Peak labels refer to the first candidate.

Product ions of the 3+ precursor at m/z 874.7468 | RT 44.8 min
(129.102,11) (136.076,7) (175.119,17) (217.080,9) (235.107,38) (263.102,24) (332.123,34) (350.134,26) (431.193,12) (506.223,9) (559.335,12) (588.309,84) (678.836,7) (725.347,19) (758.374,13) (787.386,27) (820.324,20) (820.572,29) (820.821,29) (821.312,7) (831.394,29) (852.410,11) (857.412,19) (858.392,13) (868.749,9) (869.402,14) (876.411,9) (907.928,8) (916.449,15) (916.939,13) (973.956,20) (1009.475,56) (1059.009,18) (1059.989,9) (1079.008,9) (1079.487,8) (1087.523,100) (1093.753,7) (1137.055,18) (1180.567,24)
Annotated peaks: 175.119 y1 | 559.335 y4 | 852.410 y13++ | 916.449 y14++ | 973.956 y15++ | 1009.475 y16++ | 1059.009 y17++ | 1087.523 y18++ | 1137.055 y19++ | 758.374 y19+++ | 1180.567 y20++ | 787.386 y20+++ | 263.102 b2 | 350.134 b3 | 506.223 b5 | 907.928 y14-NH3++ | 1079.008 y18-NH3++ | 332.123 b3-H2O | 431.193 b4-H2O | 235.107 a2 | 868.749 precursor-H2O+++
Assignment: DFSVGVADQHQQEEHQLDQQKR
Confidence: 90%
Other contenders: none close
Mods: none
Elemental formula: C109H168N36O40
Error: -1.3 ppm
Explained intensity: 59%
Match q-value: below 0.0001
Observed mass: 2621.219 Da

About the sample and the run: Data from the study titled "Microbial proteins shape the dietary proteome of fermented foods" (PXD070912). Experimental condition: material: tempeh; extract: SDS lysate, S-Trap tryptic peptides. The peptides come from proteins digested with trypsin. Run on Orbitrap Exploris 480, fragmented with HCD.